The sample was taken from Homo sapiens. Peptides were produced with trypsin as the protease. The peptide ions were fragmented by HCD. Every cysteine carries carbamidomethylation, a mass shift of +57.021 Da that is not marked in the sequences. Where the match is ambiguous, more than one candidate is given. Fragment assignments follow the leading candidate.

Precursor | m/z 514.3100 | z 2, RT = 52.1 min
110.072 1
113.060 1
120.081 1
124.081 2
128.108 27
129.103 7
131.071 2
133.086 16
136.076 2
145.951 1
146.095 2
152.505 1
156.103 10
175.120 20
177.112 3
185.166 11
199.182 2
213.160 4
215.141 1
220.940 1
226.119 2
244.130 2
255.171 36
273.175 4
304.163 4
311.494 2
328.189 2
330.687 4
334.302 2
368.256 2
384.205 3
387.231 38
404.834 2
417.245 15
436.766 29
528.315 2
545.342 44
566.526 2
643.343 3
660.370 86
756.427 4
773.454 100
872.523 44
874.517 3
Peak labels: y1 +R 175.12 | y2 +E 304.16 | y3 +L 417.25 | y4 +K 545.34 | y4^2 273.18 | y5 +D 660.37 | y5^2 330.69 | y6 +L 773.45 | y6^2 387.23 | y7 +V 872.52 | y7^2 436.77 | b1 +[Acetyl]-I 156.10 | b2 +V 255.17 | b3 +L 368.26 | y4-NH3 528.32 | y5-NH3 643.34 | y6-NH3 756.43 | a1 128.11 | internal VL-CO 185.17 | internal VL 213.16 | internal DK 244.13 | internal VLD 328.19
Peptide call: [Acetyl]-IVLDKLER (confident, 99%)
Elemental formula: C46H82N12O14; Calculated mass: 1026.6073 Da; Precursor mass error: -1.8 ppm; Explained intensity: 89%; Bonds covered: 7 of 7; Species: Homo sapiens; Measured neutral mass: 1026.605 Da